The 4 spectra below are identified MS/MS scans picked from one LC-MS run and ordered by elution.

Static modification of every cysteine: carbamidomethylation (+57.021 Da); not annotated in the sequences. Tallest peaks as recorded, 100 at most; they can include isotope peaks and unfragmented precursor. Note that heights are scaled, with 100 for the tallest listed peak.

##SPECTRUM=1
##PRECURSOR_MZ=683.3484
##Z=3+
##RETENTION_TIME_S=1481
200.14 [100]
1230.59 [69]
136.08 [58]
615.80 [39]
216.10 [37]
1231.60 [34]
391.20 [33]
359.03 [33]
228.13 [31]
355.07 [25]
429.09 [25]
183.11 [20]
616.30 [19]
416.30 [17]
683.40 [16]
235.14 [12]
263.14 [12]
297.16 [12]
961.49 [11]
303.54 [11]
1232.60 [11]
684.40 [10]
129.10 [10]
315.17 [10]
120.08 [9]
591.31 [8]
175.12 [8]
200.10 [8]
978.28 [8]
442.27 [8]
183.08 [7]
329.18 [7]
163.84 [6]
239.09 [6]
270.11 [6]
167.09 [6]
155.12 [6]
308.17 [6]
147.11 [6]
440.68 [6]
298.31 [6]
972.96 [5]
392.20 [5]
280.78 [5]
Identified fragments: y1 +K = 147.11 | y3 +IR = 416.30 | y8 = 961.49 | y11 +PGD = 1230.59 | y11++ = 615.80 | b2 +NL = 228.13 | b3 +Y = 391.20 | b5 +VT = 591.31 | y1-H2O = 129.10 | a2 = 200.14 | TN internal = 216.10 | YV-CO internal = 235.14 | YV internal = 263.14 | PGD internal = 270.11 | VTN-H2O internal = 297.16 | VTN internal = 315.17 | TNI internal = 329.18 | Y immonium = 136.08 | b3 M+1 = 392.20 | y11++ M+1 = 616.30 | y11 M+1 = 1231.60 | y11 M+2 = 1232.60
Rank 1: NLYVTNIPGDATEEDIRK (90%)
PTMs: none; Protein's organism: Anncaliia algerae; Measured neutral mass: 2047.023 Da

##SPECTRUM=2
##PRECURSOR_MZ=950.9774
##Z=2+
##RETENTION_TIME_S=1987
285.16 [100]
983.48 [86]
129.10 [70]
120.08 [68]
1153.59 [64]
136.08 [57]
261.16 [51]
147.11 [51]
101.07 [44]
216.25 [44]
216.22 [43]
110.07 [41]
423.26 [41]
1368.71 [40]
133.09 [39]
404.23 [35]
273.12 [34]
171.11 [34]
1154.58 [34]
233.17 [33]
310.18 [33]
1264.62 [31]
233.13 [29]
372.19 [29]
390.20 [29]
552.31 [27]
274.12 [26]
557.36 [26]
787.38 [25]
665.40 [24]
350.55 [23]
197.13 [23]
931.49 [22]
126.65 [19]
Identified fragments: y1 +K = 147.11 | y2 +Y = 310.18 | y3 +L = 423.26 | y4 +E = 552.31 | y5 +L = 665.40 | y8 +GTC = 983.48 | y10 +GI = 1153.59 | y12 +SQ = 1368.71 | b2 +LG = 171.11 | b3 +N = 285.16 | y1-H2O = 129.10 | y11-NH3 = 1264.62 | b8-H2O = 787.38 | SQG internal = 273.12 | CL internal = 274.12 | Q immonium = 101.07 | F immonium = 120.08 | Y immonium = 136.08 | y10 M+1 = 1154.58
Rank 1: LGNFTSQGIGTCLELYK (99%)
PTMs: only the fixed ones; Protein's organism: Anncaliia algerae; Measured neutral mass: 1899.940 Da

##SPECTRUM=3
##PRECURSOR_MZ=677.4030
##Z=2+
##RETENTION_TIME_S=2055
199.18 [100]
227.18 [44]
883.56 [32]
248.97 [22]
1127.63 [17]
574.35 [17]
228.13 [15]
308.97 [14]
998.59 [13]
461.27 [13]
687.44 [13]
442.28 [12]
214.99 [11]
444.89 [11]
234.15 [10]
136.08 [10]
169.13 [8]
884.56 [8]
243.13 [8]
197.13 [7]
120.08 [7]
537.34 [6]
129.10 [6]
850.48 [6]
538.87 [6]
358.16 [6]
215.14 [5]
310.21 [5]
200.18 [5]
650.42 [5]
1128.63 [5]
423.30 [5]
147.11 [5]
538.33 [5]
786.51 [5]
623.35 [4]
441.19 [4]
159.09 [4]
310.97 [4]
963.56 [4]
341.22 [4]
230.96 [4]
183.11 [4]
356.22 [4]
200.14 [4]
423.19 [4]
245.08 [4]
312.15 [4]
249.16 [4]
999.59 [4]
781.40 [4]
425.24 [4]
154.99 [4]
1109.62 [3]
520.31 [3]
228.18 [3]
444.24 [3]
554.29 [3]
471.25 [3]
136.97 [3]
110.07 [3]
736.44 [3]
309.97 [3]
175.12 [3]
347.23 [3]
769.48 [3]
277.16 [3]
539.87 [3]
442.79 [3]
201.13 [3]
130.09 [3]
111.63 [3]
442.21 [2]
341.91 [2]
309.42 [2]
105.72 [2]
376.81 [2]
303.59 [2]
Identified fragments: y1 +K = 147.11 | y2 +S = 234.15 | y3 +I = 347.23 | y4 +N = 461.27 | y5 +L = 574.35 | y6 +I = 687.44 | y7 +V = 786.51 | y8 +P = 883.56 | y8++ = 442.28 | y9 +D = 998.59 | y10 +E = 1127.63 | b2 +LL = 227.18 | b3 +E = 356.22 | b4 +D = 471.25 | y1-H2O = 129.10 | y1-NH3 = 130.09 | y4-NH3 = 444.24 | y7-NH3 = 769.48 | y10-H2O = 1109.62 | a2 = 199.18 | PV-CO internal = 169.13 | IS-H2O internal = 183.11 | PV internal = 197.13 | LN-CO internal = 200.14 | IS internal = 201.13 | LE-CO internal = 215.14 | LN internal = 228.13 | LE internal = 243.13 | ED internal = 245.08 | PVI internal = 310.21 | DPV internal = 312.15 | ILN internal = 341.22 | LED internal = 358.16 | PVIL internal = 423.30 | DPVI internal = 425.24 | EDPV internal = 441.19 | PVILN internal = 537.34 | PVILNI internal = 650.42 | a2 M+1 = 200.18 | b2 M+1 = 228.18 | y8 M+1 = 884.56 | y9 M+1 = 999.59 | y10 M+1 = 1128.63
Rank 1: LLEDPVILNISK (99%)
PTMs: none; Protein's organism: Anncaliia algerae; Measured neutral mass: 1352.791 Da

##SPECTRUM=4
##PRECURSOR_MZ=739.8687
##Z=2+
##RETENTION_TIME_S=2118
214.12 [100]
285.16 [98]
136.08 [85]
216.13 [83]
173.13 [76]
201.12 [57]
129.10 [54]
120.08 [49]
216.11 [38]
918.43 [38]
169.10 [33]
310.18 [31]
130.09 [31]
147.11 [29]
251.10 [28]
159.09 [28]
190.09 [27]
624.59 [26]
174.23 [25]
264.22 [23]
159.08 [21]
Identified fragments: y1 +K = 147.11 | y2 +Y = 310.18 | y8 = 918.43 | b2 +VN = 214.12 | b3 +A = 285.16 | y1-H2O = 129.10 | y1-NH3 = 130.09 | F immonium = 120.08 | Y immonium = 136.08
Rank 1: VNAYIAFGFADYK (90%)
PTMs: none; Protein's organism: Anncaliia algerae; Measured neutral mass: 1477.723 Da

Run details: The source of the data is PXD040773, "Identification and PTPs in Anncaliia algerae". This sample is of Anncaliia algerae origin. Conditions of this sample: material: purified polar tubes from germinated spores; extract: total extract: 2.5% SDS with 100 mM DTT. Enzyme: trypsin. Fragment spectra were generated by HCD and measured on Q Exactive HF.